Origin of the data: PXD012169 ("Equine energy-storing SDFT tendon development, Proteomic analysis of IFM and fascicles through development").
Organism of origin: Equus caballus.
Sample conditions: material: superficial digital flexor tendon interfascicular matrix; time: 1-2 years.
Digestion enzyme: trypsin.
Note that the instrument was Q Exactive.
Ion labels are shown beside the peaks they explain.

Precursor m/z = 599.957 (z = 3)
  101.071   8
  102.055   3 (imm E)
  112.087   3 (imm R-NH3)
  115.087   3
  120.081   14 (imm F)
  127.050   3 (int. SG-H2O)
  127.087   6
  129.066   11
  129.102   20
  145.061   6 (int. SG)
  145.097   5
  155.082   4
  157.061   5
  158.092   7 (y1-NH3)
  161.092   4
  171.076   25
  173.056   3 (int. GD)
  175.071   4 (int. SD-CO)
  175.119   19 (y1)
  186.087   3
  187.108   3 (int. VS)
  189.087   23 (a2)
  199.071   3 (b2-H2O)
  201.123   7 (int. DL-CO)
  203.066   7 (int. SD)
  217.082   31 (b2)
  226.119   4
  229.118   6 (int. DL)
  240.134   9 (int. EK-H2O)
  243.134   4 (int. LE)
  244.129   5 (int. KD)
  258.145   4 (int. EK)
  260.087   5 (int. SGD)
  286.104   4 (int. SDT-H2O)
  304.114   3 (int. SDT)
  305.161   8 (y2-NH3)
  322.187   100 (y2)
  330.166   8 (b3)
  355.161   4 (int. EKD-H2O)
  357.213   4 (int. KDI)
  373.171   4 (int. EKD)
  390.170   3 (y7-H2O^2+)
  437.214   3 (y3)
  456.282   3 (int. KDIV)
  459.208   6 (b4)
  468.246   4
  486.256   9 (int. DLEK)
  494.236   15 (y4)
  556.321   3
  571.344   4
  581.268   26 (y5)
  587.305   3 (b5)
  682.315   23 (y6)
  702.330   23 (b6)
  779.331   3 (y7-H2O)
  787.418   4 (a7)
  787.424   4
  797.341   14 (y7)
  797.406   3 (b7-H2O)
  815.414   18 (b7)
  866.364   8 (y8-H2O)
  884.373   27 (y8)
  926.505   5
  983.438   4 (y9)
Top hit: TDLEKDIVSDTSGDFR
Probability: 99%
Formula: C75H120N20O31 | Calculated monoisotopic mass: 1796.8428 Da | Intensity explained: 81% | Bond coverage: 14 of 15 | Precursor neutral mass: 1796.849 Da